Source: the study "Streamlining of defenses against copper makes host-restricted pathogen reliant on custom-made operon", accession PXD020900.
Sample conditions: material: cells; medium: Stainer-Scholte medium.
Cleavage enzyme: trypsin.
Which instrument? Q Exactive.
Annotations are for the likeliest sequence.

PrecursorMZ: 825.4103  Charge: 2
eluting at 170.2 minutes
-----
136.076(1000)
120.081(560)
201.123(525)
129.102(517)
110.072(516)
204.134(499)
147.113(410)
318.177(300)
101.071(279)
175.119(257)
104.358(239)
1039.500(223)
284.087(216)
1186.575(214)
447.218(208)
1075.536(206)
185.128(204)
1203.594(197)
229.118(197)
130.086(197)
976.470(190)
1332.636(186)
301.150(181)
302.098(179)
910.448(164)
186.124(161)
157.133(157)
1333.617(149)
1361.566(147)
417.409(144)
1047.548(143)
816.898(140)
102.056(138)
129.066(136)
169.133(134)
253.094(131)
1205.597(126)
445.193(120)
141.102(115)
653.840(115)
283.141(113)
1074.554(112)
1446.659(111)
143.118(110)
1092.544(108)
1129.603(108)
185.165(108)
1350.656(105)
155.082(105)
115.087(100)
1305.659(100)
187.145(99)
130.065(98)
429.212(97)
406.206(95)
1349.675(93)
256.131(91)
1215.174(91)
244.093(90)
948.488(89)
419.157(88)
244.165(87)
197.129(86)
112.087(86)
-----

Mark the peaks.
147.113 y1 +K, 204.134 y2 +G, 318.177 y3 +N, 447.218 y4 +E, 1092.544 y9, 653.840 y11^2 +TL, 229.118 b2 +DL, 445.193 b4 +DT, 976.470 b8, 1075.536 b9 +V, 1203.594 b10 +Q, 1332.636 b11 +E, 129.102 y1-18, 130.086 y1-17, 186.124 y2-18, 301.150 y3-17, 429.212 y4-18, 406.206 b7-18^2, 1186.575 b10-17, 201.123 a2, 1047.548 a9, 816.898 prec-17^2, 101.071 immonium Q, 102.056 immonium E, 112.087 immonium R-17, 120.081 immonium F

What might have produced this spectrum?
DLDTLRDFVQENGK (99%)

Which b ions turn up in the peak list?
b2, b4, b8, b9, b10 and b11.